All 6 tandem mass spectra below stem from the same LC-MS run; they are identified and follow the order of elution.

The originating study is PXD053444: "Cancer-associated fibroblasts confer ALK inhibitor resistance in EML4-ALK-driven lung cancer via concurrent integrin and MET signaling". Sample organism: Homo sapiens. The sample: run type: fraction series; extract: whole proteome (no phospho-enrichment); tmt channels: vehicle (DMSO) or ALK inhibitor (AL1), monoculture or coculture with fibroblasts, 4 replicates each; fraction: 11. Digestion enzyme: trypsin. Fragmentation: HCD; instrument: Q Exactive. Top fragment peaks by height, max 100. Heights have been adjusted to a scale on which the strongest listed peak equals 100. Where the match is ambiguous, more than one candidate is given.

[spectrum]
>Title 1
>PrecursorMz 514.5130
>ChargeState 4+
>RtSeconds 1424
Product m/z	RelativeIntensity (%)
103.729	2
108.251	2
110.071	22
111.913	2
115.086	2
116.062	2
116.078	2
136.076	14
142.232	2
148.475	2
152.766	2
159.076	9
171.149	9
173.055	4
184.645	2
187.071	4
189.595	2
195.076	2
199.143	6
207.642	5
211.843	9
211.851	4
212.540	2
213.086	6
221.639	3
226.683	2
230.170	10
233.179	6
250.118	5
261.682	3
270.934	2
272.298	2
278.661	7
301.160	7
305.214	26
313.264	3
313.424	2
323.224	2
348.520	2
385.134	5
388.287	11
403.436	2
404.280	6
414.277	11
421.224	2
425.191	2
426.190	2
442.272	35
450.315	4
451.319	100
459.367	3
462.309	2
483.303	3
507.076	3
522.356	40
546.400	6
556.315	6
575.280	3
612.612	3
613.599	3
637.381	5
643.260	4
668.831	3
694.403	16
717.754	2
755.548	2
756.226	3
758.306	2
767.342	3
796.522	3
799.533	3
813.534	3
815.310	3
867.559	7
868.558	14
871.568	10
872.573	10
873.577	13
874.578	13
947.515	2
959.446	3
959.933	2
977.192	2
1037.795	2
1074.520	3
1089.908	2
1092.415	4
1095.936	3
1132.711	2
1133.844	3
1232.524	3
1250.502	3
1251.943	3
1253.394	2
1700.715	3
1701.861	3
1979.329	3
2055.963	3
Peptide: [+304.2071]-HNYC[+57.0215]RNPDGDAK[+304.2071], probability 99%
Identified fragments: y1 (451.319), y2 (522.356), b1 (442.272), cleaved tag (305.214), imm. H (110.071), y4 (694.403), imm. Y (136.076), a1 (414.277), internal-DA-CO (159.076), b2++ (278.661), b2 (556.315), internal-PD (213.086), y3 (637.381), internal-PDGD (385.134), internal-DA (187.071), internal-DG (173.055), y2++ (261.682), y9++ (668.831), b1++ (221.639), b6++ (575.280), b10++ (767.342)

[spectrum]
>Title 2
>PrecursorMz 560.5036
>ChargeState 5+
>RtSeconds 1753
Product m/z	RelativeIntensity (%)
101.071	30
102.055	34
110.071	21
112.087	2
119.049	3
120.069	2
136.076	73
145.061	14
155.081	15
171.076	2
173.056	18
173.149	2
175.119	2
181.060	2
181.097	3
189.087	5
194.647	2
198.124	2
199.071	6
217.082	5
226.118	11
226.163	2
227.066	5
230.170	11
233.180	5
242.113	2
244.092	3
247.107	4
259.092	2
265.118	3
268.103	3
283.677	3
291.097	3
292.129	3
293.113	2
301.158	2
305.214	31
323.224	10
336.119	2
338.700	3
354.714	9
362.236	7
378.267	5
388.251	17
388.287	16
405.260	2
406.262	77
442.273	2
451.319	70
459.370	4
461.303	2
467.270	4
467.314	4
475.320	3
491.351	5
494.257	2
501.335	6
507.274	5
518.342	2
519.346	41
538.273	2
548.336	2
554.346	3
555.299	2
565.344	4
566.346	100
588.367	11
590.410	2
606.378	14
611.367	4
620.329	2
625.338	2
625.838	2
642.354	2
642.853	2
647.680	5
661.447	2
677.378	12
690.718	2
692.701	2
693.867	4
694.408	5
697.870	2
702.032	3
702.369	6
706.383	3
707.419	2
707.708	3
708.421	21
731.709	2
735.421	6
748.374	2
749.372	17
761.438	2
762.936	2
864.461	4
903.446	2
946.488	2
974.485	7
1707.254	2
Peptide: [+304.2071]-TLSEETRQHQARAQYQDK[+304.2071] at M+1, probability 99%
Identified fragments: y2 (566.346), b1 (406.262), imm. Y (136.076), y1 (451.319), b2 (519.346), imm. E (102.055), cleaved tag (305.214), imm. Q (101.071), imm. H (110.071), b3 (606.378), y3-NH3 (677.378), b3-H2O (588.367), b2-H2O (501.335), b4 (735.421), internal-SE-H2O (199.071), b15+++ iso1 (702.369), a1 (378.267), b14+++ (647.680), internal-SE-CO (189.087), internal-SE (217.082), a2 (491.351), y3 (694.408), b9++ (693.867), b5 (864.461), b15+++ (702.032), internal-QY (292.129), y3-H2O++ (338.700), internal-QD (244.092), y2++ (283.677), y9++ (706.383), y9-NH3++ (697.870), y1++ (226.163), y8++ iso1 (642.853), y2-H2O (548.336), b8++ iso1 (625.838), b8++ (625.338), imm. R-NH3 (112.087), y8++ (642.354), internal-EE (259.092)

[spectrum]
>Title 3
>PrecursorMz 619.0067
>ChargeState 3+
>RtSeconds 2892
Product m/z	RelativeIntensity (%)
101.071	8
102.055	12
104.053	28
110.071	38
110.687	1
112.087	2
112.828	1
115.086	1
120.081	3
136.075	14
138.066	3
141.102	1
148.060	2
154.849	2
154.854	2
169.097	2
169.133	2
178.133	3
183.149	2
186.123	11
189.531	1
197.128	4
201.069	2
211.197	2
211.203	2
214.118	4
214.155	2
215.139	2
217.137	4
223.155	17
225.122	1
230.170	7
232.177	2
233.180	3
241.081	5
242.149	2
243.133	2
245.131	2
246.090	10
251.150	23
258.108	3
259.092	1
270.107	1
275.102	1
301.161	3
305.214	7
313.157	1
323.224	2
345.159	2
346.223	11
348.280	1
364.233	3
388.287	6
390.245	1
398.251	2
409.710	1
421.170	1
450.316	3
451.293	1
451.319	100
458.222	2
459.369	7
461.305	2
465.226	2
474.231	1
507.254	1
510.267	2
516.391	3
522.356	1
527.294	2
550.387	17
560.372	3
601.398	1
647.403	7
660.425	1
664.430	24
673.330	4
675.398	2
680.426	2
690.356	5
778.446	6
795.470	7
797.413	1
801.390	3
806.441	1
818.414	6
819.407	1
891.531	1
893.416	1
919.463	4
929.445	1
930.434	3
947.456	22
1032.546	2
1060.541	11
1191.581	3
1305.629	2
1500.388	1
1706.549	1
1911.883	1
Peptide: QLREYQELMNVK[+304.2071], probability 99%
Identified fragments: y1 (451.319), imm. M (104.053), y3 (664.430), b7 (947.456), y2 (550.387), imm. Y (136.075), imm. E (102.055), internal-NV-CO (186.123), b8 (1060.541), internal-MN (246.090), a1 (101.071), y4 (795.470), cleaved tag (305.214), y3-NH3 (647.403), y4-NH3 (778.446), b6 (818.414), b5 (690.356), internal-NV (214.118), internal-LM-CO (217.137), a7 (919.463), b5-NH3 (673.330), b7-NH3 (930.434), b9 (1191.581), b6-NH3 (801.390), internal-QE (258.108), a2 (214.155), b3 (398.251), b7-H2O++ (465.226), internal-LM (245.131), b4-NH3 (510.267), internal-MNV (345.159), internal-EL-CO (215.139), b4 (527.294), internal-EL (243.133), a8 (1032.546), b2 (242.149), imm. R-NH3 (112.087), b10 (1305.629), y5-NH3 (891.531), b7++ (474.231), b7-H2O (929.445), internal-EYQ (421.170), b2-NH3 (225.122), b6++ (409.710)

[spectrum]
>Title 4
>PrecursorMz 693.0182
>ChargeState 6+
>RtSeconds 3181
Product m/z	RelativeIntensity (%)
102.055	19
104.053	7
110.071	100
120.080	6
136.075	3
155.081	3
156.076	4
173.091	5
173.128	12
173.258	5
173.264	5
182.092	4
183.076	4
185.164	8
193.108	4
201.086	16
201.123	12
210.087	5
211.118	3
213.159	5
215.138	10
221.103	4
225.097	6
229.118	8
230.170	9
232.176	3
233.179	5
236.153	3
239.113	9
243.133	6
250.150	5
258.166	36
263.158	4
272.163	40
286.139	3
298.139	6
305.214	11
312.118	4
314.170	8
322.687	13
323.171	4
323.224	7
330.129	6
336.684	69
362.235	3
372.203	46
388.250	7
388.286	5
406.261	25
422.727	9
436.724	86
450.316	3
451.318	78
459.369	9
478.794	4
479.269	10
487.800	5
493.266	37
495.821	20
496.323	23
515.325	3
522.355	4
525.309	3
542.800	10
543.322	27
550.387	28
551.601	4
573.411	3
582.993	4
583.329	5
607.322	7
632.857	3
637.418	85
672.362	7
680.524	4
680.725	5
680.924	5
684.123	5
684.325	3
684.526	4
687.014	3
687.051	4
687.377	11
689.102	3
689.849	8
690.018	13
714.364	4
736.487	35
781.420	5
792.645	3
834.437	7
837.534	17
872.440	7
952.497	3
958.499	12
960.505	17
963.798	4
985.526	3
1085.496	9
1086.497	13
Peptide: [+304.2071]-THEAEIVEGEN[+0.9840]HTYC[+57.0215]IRFVPAEMGTHTVSVK[+304.2071] at M+2, probability 85% or [+304.2071]-THEAEIVEGENHTYC[+57.0215]IRFVPAEMGTHTVSVK[+304.2071] at M+3, probability 5%
Identified fragments, assuming the first: imm. H (110.071), b5++ (436.724), y3 (637.418), y1 (451.318), b3++ (336.684), b4++ (372.203), b2++ (272.163), b6++ (493.266), y4 (736.487), y2 (550.387), b2 (543.322), b1 (406.261), imm. E (102.055), y5 (837.534), internal-EA (201.086), parent-NH3^6 iso1 (690.018), b16-NH3++ (1086.497), internal-TV-CO (173.128), internal-TV (201.123), cleaved tag (305.214), internal-EI-CO (215.138), b7++ (542.800), internal-HT (239.113), internal-AEI (314.170), internal-VE (229.118), parent-NH3^6 (689.849), internal-IV-CO (185.164), b8++ (607.322), b3 (672.362), imm. M (104.053), b5 (872.440), internal-EI (243.133), internal-EAE (330.129), imm. F (120.080), internal-PAE (298.139), internal-IV (213.159), y6++ (487.800), internal-EA-CO (173.091), internal-HT-H2O (221.103), b2-H2O++ (263.158), y6-H2O++ (478.794), internal-EA-H2O (183.076), internal-EAE-H2O (312.118), b6 (985.526), internal-HT-CO (211.118), imm. Y (136.075), a2 (515.325), internal-VEG (286.139), b2-H2O (525.309)

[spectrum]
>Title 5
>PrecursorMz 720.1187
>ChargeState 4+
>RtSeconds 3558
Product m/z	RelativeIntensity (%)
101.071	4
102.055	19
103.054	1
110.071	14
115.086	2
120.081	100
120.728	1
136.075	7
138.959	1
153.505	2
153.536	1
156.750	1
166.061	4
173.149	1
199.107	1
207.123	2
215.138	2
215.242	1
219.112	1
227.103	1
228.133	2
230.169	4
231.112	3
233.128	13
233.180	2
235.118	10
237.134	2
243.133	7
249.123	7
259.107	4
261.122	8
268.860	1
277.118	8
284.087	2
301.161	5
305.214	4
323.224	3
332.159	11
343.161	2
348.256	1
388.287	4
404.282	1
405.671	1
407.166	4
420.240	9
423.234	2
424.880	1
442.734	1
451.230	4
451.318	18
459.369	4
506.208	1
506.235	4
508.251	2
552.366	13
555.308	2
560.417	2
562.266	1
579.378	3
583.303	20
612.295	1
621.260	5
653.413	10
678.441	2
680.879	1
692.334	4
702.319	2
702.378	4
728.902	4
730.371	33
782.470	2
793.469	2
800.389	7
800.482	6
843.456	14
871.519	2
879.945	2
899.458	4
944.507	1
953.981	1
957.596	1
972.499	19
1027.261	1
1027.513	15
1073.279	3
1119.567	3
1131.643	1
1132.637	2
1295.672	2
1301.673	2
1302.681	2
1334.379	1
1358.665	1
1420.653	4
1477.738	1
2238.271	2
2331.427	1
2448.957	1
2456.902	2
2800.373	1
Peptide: [+304.2071]-DYFLEFEGDPHC[+57.0215]LRDVQK[+304.2071] at M+1, probability 99%
Identified fragments: imm. F (120.081), b3 (730.371), b2 (583.303), b5 (972.499), imm. E (102.055), y1 (451.318), imm. H (110.071), b4 (843.456), internal-PH (235.118), b1 (420.240), internal-EF (277.118), imm. Y (136.075), internal-EF-CO (249.123), internal-LE (243.133), a3 (702.378), cleaved tag (305.214), b9 (1420.653), y9++ (728.902), imm. Q (101.071), internal-GDPH (407.166), internal-EF-H2O (259.107), b6 (1119.567), y2 (579.378), internal-PH-CO (207.123), a2 (555.308), y4 (793.469), internal-DVQ (343.161), y3 (678.441), internal-LE-CO (215.138), internal-VQ (228.133), a5 (944.507)

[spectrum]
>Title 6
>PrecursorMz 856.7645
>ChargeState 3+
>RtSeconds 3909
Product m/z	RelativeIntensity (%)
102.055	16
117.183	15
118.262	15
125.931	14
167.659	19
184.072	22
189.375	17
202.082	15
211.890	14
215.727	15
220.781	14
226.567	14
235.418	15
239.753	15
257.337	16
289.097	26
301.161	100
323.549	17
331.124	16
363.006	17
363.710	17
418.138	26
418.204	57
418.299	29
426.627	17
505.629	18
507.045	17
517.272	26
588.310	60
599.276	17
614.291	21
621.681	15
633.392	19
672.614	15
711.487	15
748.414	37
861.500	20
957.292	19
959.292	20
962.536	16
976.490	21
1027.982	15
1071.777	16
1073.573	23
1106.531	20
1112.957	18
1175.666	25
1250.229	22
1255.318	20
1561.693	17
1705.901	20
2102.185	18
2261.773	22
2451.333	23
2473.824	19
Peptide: [+304.2071]-ISGADINSIC[+57.0215]QESGMLAVREN, probability 90%
Identified fragments: y5 (588.310), y3 (418.204), b5 (748.414), b1 (418.299), y4 (517.272), internal-C[+57.0215]QE (418.138), b9 (1175.666), y9 (976.490), b6 (861.500), b4 (633.392), imm. E (102.055), internal-SGAD (331.124)